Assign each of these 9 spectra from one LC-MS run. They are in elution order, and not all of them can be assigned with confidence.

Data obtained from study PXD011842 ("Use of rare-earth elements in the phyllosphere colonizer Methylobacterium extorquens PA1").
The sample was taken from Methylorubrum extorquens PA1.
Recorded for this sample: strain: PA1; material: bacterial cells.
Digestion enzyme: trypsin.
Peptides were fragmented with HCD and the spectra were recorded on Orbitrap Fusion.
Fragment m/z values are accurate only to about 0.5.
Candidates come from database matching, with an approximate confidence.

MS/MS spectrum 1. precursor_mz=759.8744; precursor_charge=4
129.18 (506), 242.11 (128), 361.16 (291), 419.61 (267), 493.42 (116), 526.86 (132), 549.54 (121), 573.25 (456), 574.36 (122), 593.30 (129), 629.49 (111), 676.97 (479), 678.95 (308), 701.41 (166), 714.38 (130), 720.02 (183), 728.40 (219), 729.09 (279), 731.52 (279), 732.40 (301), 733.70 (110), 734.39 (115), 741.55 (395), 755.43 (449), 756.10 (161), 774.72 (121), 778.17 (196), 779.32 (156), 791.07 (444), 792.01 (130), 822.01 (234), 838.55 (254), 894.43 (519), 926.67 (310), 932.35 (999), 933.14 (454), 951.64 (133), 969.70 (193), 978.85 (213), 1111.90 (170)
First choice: IKNQMVRDEAGNVVEGGWTLHQPDGER selected as M+1
Estimated probability: 90%
Modified residues: none
Bonds covered: 15 of 26
Peak annotations:
* 242.11 = b2
* 361.16 = y3
* 493.42 = b8^2
* 526.86 = y9^2
* 573.25 = y5
* 574.36 = y5 13C
* 593.30 = b10^2
* 676.97 = y12^2
* 678.95 = b12^2
* 701.41 = y6
* 714.38 = b6
* 728.40 = b13^2
* 733.70 = b20^3
* 741.55 = y13^2
* 755.43 = p-H2O^4
* 778.17 = b14^2
* 791.07 = y14^2
* 822.01 = b22^3
* 838.55 = y7
* 894.43 = y24^3
* 932.35 = y25^3
* 951.64 = y8

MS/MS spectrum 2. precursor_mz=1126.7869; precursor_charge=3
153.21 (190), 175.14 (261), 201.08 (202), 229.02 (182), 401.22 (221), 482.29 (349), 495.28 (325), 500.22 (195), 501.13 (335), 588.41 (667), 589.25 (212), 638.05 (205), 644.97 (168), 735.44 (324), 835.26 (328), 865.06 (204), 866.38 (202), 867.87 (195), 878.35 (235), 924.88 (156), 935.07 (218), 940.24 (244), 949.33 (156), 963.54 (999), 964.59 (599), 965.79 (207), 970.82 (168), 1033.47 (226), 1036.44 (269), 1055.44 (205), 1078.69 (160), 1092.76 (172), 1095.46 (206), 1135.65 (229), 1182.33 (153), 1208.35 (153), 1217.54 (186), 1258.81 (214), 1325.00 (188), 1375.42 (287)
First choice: VGDEVIVHCNQDDGDDEECNGGDPMFSPTQR
Estimated probability: 90%
Modified residues: none
Precursor mass error: -3.5 ppm
Bonds covered: 11 of 30
Peak annotations:
* 175.14 = y1
* 401.22 = b4
* 482.29 = b5-H2O or y8^2
* 500.22 = b5
* 501.13 = y4
* 588.41 = y5
* 589.25 = y5 13C
* 735.44 = y6
* 866.38 = y7
* 949.33 = y17^2
* 963.54 = y8
* 964.59 = y8 13C
* 1036.44 = y28^3 or b19^2
* 1078.69 = y9
* 1135.65 = y10
* 1208.35 = b23^2
* 1325.00 = y24-H2O^2

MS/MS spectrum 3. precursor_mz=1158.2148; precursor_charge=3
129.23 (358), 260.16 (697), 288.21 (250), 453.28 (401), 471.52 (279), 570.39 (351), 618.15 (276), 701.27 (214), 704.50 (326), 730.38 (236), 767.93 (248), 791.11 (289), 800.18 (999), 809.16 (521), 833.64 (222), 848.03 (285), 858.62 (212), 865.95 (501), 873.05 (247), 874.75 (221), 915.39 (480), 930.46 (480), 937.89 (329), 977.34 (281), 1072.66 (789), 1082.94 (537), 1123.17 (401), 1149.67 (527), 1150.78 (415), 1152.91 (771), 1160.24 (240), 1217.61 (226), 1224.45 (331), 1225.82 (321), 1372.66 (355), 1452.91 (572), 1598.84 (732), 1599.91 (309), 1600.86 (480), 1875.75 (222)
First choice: TGIRFSPNGPIQGVDDSN[Deamidated]PHEVFGLAAEMMER
Estimated probability: 20%
Not ruled out: TGIRFSPN[Deamidated]GPIQGVDDSNPHEVFGLAAEMMER (5%); TGIRFSPNGPIQ[Deamidated]GVDDSNPHEVFGLAAEMMER (5%)
Too few site-determining ions to place the modification firmly.
Peak annotations (best match):
* 288.21 = b5^2
* 767.93 = b22-H2O^3
* 809.16 = y14^2
* 930.46 = b9
* 937.89 = y26^3
* 977.34 = b19^2
* 1160.24 = b22^2

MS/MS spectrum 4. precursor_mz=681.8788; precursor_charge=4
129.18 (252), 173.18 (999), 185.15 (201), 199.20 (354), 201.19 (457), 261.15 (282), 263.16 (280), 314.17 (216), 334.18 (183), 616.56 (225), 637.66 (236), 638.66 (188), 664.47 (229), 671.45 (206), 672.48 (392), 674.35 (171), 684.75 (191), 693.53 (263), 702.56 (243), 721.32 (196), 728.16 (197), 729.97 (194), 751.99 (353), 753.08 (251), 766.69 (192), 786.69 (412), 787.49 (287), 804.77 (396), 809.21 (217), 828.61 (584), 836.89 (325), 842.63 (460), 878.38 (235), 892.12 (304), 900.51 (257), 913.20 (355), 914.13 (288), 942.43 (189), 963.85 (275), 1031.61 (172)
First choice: unknown

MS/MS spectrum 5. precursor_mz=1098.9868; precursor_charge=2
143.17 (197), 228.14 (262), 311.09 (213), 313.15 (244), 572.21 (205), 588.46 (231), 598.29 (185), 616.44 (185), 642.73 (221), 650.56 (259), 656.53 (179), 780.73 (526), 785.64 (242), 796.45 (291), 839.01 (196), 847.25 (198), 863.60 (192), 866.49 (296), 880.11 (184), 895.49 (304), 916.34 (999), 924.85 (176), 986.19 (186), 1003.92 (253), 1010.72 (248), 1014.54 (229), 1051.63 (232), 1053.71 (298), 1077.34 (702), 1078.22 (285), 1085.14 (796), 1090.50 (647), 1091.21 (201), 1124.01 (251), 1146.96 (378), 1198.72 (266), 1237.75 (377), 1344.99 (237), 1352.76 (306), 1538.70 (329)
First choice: [Carbamyl]-GDDKEAWDNIDVTGFMGQR
Estimated probability: 65%
Not ruled out: GDDK[Carbamyl]EAWDNIDVTGFMGQR (5%)
Too few site-determining ions to place the modification firmly.
Peak annotations (best match):
* 313.15 = b3-H2O
* 588.46 = b5
* 780.73 = b14^2
* 796.45 = y7
* 895.49 = y8
* 1010.72 = y9
* 1237.75 = y11
* 1352.76 = y12
* 1538.70 = y13

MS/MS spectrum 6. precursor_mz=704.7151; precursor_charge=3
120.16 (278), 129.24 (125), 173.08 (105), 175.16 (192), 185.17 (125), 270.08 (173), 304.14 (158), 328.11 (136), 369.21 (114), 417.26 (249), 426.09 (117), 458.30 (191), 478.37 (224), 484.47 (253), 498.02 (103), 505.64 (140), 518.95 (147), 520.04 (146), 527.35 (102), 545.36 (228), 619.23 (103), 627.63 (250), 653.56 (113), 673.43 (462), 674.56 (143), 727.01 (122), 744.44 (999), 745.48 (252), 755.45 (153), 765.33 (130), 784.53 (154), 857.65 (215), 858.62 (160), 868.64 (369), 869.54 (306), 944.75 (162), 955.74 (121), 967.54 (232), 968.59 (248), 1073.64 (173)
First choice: KPEIDATLVAESIAQQLER selected as M+1
Estimated probability: 90%
Modified residues: none
Bonds covered: 12 of 18
Peak annotations:
* 175.16 = y1
* 304.14 = y2
* 417.26 = y3
* 484.47 = b9^2
* 527.35 = y4-H2O
* 545.36 = y4
* 673.43 = y5
* 674.56 = y5 13C
* 744.44 = y6
* 745.48 = y6 13C
* 755.45 = b7
* 765.33 = y14^2
* 857.65 = y7
* 868.64 = b8
* 967.54 = b9
* 1073.64 = y9

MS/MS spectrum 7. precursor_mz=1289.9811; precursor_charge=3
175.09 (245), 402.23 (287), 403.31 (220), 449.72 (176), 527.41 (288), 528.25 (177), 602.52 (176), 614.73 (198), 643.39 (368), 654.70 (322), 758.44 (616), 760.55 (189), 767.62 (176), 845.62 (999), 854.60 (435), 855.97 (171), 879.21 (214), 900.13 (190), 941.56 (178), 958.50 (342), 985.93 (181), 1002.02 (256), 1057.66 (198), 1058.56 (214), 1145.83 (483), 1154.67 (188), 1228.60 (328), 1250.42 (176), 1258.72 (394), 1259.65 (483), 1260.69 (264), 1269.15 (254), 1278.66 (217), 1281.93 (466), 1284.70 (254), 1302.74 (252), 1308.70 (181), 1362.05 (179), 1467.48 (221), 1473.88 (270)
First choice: TDNASLSAVKDSLGLGSSAVDTAYN[Deamidated]GLNSVLSDLQNLR selected as M+1
Estimated probability: 70%
Not ruled out: TDNASLSAVKDSLGLGSSAVDTAYNGLN[Deamidated]SVLSDLQNLR selected as M+1 (15%); TDN[Deamidated]ASLSAVKDSLGLGSSAVDTAYNGLNSVLSDLQNLR selected as M+1 (5%)
Peak annotations (best match):
* 175.09 = y1
* 402.23 = y3 or b4
* 643.39 = y5
* 758.44 = y6
* 845.62 = y7
* 879.21 = b19-H2O^2
* 941.56 = y8-NH3
* 958.50 = y8
* 985.93 = b21-H2O^2
* 1057.66 = y9
* 1258.72 = y11
* 1284.70 = b13-H2O
* 1302.74 = b13
* 1362.05 = b28^2

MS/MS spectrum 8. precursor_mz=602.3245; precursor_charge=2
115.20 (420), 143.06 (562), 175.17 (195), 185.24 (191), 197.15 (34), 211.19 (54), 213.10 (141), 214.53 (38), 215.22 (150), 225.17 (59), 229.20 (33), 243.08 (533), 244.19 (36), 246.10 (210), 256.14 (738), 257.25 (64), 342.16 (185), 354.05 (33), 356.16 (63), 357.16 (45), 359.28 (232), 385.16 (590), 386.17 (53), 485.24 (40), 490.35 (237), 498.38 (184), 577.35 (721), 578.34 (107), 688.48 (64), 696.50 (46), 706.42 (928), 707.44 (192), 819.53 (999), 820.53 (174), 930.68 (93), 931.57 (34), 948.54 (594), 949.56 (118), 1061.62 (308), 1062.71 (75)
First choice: [Carbamyl]-VLELESMIAR
Estimated probability: 90%
Modified residues: carbamylation on the N-terminus
Precursor mass error: +1.3 ppm
Bonds covered: 9 of 9
Peak annotations:
* 115.20 = a1
* 143.06 = b1
* 175.17 = y1
* 229.20 = y2-NH3
* 246.10 = y2
* 256.14 = b2
* 342.16 = y3-NH3
* 359.28 = y3
* 385.16 = b3
* 386.17 = b3 13C
* 490.35 = y4
* 498.38 = b4
* 577.35 = y5
* 578.34 = y5 13C
* 688.48 = y6-H2O
* 696.50 = b6-H2O
* 706.42 = y6
* 707.44 = y6 13C
* 819.53 = y7
* 820.53 = y7 13C
* 948.54 = y8
* 949.56 = y8 13C
* 1061.62 = y9
* 1062.71 = y9 13C

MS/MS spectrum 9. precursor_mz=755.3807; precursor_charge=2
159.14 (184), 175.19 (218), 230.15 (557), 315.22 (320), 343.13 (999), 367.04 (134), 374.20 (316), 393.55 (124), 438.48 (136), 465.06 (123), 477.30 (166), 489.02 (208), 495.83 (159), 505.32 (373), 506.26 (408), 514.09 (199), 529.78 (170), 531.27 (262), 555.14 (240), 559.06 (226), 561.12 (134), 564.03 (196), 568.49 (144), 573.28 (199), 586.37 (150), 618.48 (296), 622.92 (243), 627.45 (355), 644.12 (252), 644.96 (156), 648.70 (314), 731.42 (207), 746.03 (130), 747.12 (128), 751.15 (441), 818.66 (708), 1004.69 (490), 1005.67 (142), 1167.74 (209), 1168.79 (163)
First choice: [Carbamyl]-DALYWSILMAQR
Estimated probability: 90%
Modified residues: carbamylation on the N-terminus
Precursor mass error: +1.5 ppm
Bonds covered: 9 of 11
Peak annotations:
* 175.19 = y1
* 230.15 = b2
* 315.22 = a3
* 343.13 = b3
* 374.20 = y3
* 505.32 = y4
* 506.26 = b4
* 618.48 = y5
* 731.42 = y6
* 818.66 = y7
* 1004.69 = y8
* 1167.74 = y9
* 1168.79 = y9 13C